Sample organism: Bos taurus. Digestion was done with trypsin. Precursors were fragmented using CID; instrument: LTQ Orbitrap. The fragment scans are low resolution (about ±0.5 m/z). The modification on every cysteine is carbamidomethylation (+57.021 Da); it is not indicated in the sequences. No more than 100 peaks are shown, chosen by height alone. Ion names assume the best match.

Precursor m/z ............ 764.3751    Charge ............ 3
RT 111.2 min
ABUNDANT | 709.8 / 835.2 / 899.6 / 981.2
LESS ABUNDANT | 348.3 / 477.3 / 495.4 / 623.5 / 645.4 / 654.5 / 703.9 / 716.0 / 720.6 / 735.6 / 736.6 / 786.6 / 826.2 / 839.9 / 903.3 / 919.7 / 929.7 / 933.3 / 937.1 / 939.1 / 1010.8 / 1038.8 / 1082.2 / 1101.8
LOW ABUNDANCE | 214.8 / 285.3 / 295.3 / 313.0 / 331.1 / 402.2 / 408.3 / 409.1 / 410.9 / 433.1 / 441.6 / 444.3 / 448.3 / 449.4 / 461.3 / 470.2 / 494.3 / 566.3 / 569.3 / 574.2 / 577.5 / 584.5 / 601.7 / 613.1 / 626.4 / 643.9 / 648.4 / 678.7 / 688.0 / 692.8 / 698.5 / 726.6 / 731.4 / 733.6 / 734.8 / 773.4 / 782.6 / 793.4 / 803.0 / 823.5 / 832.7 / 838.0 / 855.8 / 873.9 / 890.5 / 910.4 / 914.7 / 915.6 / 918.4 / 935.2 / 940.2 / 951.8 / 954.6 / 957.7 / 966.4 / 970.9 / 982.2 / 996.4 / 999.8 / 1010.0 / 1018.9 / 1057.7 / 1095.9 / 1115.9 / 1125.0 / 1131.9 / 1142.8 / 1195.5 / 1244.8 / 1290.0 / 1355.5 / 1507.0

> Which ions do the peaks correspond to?
919.7 y8; 1018.9 y9; 1131.9 y10; 1290.0 y12; 645.4 y12++; 709.8 y13++; 835.2 y15++; 899.6 y16++; 981.2 y17++; 1038.8 y18++; 1082.2 y19++; 494.3 b5; 623.5 b6; 786.6 b7; 966.4 b18++; 826.2 y15-H2O++

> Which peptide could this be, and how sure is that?
AGSDYEYSEGTLVFKPGETLK
Certainty: 0.99